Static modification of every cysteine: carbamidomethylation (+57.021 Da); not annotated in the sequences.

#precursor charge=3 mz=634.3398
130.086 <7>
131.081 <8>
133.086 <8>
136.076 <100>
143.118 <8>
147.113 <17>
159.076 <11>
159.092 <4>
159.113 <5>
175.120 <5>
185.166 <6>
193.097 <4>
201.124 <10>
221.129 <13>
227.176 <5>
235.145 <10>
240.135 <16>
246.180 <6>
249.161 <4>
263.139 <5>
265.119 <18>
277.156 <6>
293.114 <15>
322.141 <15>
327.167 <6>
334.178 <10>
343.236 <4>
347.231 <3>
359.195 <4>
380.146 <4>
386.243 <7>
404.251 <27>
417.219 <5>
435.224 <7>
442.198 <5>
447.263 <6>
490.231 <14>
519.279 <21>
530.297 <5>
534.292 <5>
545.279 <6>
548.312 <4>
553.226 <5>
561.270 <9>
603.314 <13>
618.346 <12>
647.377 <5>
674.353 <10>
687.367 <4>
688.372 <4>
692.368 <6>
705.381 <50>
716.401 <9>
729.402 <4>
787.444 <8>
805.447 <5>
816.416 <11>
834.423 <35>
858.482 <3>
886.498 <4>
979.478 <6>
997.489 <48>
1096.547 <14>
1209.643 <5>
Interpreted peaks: 130.086 y1-NH3, 131.081 a2, 136.076 imm. Y, 147.113 y1, 159.076 b2, 201.124 int. VT, 227.176 int. LL, 235.145 int. VY-CO, 240.135 b3-H2O, 246.180 y2, 249.161 int. YL-CO, 263.139 int. VY, 265.119 int. YE-CO, 277.156 int. YL, 293.114 int. YE, 322.141 int. TGY, 334.178 int. GYL, 347.231 y3, 359.195 b4, 380.146 int. YES, 386.243 y4-H2O, 404.251 y4, 435.224 int. TGYL, 447.263 int. GYLL, 519.279 y5, 561.270 b6-H2O, 618.346 y6, 674.353 b7-H2O, 687.367 y7-H2O, 692.368 b7, 705.381 y7, 787.444 b8-H2O, 805.447 b8, 816.416 y8-H2O, 834.423 y8, 886.498 b9-H2O, 979.478 y9-H2O, 997.489 y9, 1096.547 y10, 1209.643 y11
Leading candidate: ASVTGYLLVYESVDGTVK
Estimated confidence: 99%
Elemental formula: C86H137N19O29
Precursor error: +7.7 ppm
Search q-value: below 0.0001
Source protein: Tenascin (Tnc, Q80YX1)
Residues: 1821-1838
Precursor neutral mass: 1899.998 Da
Stretches of unproven order: A1-S2, V3-T4, G5-L7

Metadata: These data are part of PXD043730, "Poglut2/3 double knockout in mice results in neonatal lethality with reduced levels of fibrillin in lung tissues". Biological source: Mus musculus. Proteolytic enzyme: trypsin. How were the spectra acquired? On Q Exactive, using HCD.